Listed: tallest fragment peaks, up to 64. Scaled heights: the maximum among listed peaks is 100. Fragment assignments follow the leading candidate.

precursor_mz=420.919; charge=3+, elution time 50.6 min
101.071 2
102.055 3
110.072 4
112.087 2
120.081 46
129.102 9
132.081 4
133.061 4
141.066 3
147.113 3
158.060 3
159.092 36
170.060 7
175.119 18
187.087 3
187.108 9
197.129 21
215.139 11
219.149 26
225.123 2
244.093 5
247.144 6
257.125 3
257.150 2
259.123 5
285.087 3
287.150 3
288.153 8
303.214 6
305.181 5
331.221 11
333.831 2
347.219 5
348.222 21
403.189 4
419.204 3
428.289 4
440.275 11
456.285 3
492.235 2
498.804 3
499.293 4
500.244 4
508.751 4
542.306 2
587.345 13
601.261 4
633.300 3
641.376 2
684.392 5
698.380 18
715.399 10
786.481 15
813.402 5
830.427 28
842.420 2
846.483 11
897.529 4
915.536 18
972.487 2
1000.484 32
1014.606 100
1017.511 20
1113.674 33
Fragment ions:
  1014.606 y8
  120.081 imm. F
  1113.674 y9
  219.149 a2
  915.536 y7
  175.119 y1
  331.221 y2
  247.144 b2
  499.293 y8-NH3++
  897.529 y7-H2O
  456.285 int. VVEK
  102.055 imm. E
  498.804 y8-H2O++
  641.376 y5-NH3
  542.306 y4-NH3
  112.087 imm. R-NH3
Peptide candidates: {"FVVEKVLDRR": "99%"}
Monoisotopic mass: 1259.7350 Da
Matched intensity: 42%
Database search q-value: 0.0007
Protein match: Chromobox protein homolog 3 (CBX3, Q13185)
Location: 30-39
Measured neutral mass: 1259.735 Da
Order not shown by the fragments: E4-D8
Probable co-eluting peptide: ELWDQFHKR (3+, m/z 420.22): y2 303.214, y3 440.275, y4 587.345, y5 715.399, y6 830.427

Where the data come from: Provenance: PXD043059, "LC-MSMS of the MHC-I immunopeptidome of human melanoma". The sample comes from Homo sapiens. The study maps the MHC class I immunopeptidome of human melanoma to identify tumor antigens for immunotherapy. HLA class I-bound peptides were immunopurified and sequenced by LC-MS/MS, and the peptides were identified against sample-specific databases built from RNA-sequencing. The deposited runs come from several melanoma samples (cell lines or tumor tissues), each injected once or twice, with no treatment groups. Sample conditions: extract: MHC class I immunoprecipitated peptides. Digestion: none; peptides measured without protease treatment. Data were collected on orbitrap.